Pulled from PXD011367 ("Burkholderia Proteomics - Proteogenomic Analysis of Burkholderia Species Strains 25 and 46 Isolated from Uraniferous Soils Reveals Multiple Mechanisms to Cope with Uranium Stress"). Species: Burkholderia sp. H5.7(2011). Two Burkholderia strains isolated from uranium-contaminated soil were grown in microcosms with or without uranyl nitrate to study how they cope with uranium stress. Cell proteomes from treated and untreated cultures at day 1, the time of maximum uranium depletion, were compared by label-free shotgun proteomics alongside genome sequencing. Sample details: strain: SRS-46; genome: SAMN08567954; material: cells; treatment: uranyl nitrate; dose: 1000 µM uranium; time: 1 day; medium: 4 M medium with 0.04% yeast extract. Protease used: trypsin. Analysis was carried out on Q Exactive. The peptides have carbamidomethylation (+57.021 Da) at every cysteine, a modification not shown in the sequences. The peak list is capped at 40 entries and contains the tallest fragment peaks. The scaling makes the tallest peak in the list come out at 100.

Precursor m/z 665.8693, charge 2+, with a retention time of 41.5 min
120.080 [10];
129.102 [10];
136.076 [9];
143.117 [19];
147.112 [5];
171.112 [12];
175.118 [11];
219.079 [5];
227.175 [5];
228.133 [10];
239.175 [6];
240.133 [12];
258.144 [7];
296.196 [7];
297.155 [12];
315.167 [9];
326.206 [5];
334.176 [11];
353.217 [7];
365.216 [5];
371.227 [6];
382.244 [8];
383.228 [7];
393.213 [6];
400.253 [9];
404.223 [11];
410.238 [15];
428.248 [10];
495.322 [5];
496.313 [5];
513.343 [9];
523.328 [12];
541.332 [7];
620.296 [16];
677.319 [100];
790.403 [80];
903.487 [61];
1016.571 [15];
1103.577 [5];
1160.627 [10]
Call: GLGSLLIGSETQR, probability 99%
Monoisotopic mass: 1329.7252 Da
Error: -0.9 ppm
Cleavages seen: 9 of 12
Neutral mass: 1329.724 Da
Residues whose order the peaks leave open: G1-L2, S9-E10, T11-Q12
Assigned peaks: 143.117 = a2; 171.112 = b2; 175.118 = y1; 227.175 = int. LL; 228.133 = b3; 240.133 = int. LGS-18; 258.144 = int. LGS; 297.155 = b4-18; 315.167 = b4; 371.227 = int. LGSL; 400.253 = a5; 404.223 = y3; 410.238 = b5-18; 428.248 = b5; 541.332 = b6; 620.296 = y5; 677.319 = y6; 790.403 = y7; 903.487 = y8; 1016.571 = y9; 1160.627 = y11